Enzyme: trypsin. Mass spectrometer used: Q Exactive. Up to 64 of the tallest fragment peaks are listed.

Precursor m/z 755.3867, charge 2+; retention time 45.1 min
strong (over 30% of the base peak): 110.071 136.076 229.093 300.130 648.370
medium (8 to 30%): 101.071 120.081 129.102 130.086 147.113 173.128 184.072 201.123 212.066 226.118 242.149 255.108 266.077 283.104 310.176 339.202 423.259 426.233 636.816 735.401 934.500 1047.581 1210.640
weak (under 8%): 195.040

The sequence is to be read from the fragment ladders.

With m/z 755.3867 and charge 2+, the precursor has a neutral mass of 1508.759 Da.

y series | from C-terminus | start H2O + H+ (19.018):
y1 147.113: +128.095 = K
y2 310.176: +163.063 = Y
y3 423.259: +113.083 = L/I
y5 648.370: +225.111 = maybe P + Q; order not shown
y6 735.401: +87.031 = S
y8 934.500: +199.099 = maybe A + Q; order not shown
y9 1047.581: +113.081 = L/I
y10 1210.640: +163.059 = Y
How far from the last y ion to MH+? 299.13 = a gap, not read here

b series read N-terminus first; origin at a proton (1.007):
b2 229.093: +228.086 = maybe M + P, or N + N; order not shown
b3 300.130: +71.037 = A

That gives [gap 228.086]AYL[gap 199.099]S[gap 225.111]LYK; these steps do not settle the rest. Any L could be I.

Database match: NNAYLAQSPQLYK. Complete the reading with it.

NN weighs 228.086, for the gap of 228.086.
AQ weighs 199.096, for the gap of 199.099.
PQ weighs 225.111, for the gap of 225.111.
The whole peptide comes to 1508.762 Da, against 1508.759 measured.

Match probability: 0.99
Assignments: 101.071 = Imm-Q; 129.102 = y1-H2O; 130.086 = y1-NH3; 136.076 = Imm-Y; 147.113 = y1; 212.066 = b2-NH3; 226.118 = internal PQ; 229.093 = b2; 242.149 = internal QL; 283.104 = b3-NH3; 300.130 = b3; 310.176 = y2; 339.202 = internal PQL; 423.259 = y3; 426.233 = internal SPQL; 648.370 = y5; 735.401 = y6; 934.500 = y8; 1047.581 = y9; 1210.640 = y10